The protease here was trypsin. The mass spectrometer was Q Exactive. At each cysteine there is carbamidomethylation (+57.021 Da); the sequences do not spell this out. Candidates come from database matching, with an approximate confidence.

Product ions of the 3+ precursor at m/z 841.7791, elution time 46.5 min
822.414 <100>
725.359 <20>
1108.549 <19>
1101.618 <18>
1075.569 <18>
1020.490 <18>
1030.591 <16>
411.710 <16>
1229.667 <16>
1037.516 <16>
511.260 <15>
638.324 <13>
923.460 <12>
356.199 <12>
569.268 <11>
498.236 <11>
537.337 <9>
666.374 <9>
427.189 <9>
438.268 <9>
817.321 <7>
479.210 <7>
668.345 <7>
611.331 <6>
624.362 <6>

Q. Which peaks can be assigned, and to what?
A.
427.189 y4
498.236 y5 +A
569.268 y6 +A
668.345 y7 +V
725.359 y8 +G
822.414 y9 +P
411.710 y9(2+)
923.460 y10 +T
1037.516 y11 +N
1108.549 y12 +A
438.268 b4
537.337 b5 +V
624.362 b6 +S
1020.490 y11-NH3

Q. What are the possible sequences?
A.
- LNPLVSSLSLYDIANTPGVAADVGH (very strong)

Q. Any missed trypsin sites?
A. No.